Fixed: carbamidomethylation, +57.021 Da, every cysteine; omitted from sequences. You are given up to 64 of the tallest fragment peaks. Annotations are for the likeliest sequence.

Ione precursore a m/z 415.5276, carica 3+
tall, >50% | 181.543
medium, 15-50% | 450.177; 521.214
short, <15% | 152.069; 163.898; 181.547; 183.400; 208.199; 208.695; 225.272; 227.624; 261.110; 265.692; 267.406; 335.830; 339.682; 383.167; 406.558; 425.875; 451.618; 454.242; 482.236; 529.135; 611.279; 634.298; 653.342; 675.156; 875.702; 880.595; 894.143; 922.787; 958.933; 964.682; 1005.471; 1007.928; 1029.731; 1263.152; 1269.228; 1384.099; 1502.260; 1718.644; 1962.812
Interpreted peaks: y3 450.18; y4 521.21; y4^2 261.11; y5 634.30; b4 383.17; b5 482.24; b6 611.28; a5 454.24
Leading candidate: SSHAVELACRD
Conf.: firm
Modifications: only the fixed ones
Molecular formula: C49H81N17O19S
Calculated monoisotopic mass: 1243.5615 Da
Mass error: -0.5 ppm
Intensity explained: 30%
Backbone bonds with an ion: 5 of 10
Organism: Homo sapiens
Observed mass: 1243.561 Da
Termini: one end was not made by the enzyme

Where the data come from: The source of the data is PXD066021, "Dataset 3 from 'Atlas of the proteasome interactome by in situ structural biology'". The analysed material came from Homo sapiens. SDA in situ photo-crosslinking, streptavidin pulldown of RPN11-tagged proteasomes, TEV elution, digestion, peptide SEC then SCX fractionation, Orbitrap Eclipse with FAIMS and BoxCar acquisition. Conditions of this sample: strain: HCT116; material: cells; genotype: RPN11 biotin-TEV tagged knock-in; treatment: in situ SDA UV crosslinking. The proteins had been digested by trypsin. Instrument used: Orbitrap Eclipse.